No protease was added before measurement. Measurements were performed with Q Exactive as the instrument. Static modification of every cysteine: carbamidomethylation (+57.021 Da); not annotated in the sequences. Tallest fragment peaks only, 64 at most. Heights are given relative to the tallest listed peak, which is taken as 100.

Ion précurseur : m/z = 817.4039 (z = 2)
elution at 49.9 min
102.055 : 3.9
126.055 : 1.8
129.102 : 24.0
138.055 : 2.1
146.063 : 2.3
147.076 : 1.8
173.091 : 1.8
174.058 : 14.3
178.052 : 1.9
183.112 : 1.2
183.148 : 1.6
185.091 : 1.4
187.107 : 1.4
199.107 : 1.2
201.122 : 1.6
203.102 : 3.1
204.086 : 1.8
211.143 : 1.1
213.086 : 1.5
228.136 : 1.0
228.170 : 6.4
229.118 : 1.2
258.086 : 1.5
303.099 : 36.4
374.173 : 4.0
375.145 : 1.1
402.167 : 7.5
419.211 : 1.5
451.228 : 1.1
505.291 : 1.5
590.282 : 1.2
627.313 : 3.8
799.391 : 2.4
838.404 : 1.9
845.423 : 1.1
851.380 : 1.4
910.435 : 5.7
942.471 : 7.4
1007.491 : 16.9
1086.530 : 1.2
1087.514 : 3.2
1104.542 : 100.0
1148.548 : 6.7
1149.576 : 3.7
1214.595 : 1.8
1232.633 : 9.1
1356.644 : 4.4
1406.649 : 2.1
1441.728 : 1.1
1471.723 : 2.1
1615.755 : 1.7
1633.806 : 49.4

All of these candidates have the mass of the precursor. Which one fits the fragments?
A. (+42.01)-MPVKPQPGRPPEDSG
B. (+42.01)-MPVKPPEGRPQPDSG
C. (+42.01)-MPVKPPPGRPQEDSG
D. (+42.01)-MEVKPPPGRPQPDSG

D ((+42.01)-MEVKPPPGRPQPDSG).

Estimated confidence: 99%
Assignments: 375.145 is y4+, 910.435 is y9+, 1007.491 is y10+, 1104.542 is y11+, 1232.633 is y12+, 174.058 is b1+, 303.099 is b2+, 402.167 is b3+, 627.313 is b5+, 1471.723 is b13+, 1086.530 is y11-H2O+, 1087.514 is y11-NH3+, 146.063 is a1+, 374.173 is a3+, 185.091 is PD-CO internal, 201.122 is EV-CO internal, 213.086 is PD internal, 228.170 is VK internal, 229.118 is EV internal, 102.055 is imm. E